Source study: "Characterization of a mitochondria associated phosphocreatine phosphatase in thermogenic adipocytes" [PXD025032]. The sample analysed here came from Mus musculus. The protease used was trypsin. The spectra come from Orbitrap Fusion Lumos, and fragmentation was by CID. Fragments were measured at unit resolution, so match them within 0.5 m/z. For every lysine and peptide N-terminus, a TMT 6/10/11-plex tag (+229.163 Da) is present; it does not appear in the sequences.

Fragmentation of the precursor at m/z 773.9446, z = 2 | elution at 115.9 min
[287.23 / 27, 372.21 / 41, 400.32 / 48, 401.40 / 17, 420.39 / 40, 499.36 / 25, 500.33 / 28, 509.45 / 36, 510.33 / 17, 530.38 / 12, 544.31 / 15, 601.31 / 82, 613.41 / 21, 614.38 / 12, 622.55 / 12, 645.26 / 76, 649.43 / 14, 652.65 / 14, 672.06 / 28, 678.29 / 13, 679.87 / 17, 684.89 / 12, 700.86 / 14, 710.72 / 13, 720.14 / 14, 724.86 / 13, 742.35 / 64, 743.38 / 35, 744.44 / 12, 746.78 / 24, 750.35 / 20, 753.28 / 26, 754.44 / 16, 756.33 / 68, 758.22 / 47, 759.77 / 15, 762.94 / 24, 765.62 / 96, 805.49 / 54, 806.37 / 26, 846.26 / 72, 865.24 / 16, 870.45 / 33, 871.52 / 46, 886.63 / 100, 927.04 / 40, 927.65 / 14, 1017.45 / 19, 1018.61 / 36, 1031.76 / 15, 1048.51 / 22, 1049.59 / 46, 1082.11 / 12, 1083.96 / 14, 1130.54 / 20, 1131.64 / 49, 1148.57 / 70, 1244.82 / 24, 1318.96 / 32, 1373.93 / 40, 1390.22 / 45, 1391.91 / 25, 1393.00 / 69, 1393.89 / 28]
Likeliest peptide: GIVNEQ[+0.9840]FLLQR 0.75; or GIVNEQFLLQ[+0.9840]R 0.10; or something unlisted 0.15
Protein match: Very long-chain specific acyl-CoA dehydrogenase, mitochondrial (Acadvl, P50544)
Taxon: Mus musculus
Observed mass: 1545.875 Da
Explained peaks for the first candidate:
742.35  b5
805.49  y6
1131.64  b8
400.32  b2
871.52  b6
372.21  a2
1018.61  b7
743.38  b5+i
287.23  b1
806.37  y6+i
499.36  b3
1244.82  b9
1048.51  y8
613.41  b4
401.40  b2+i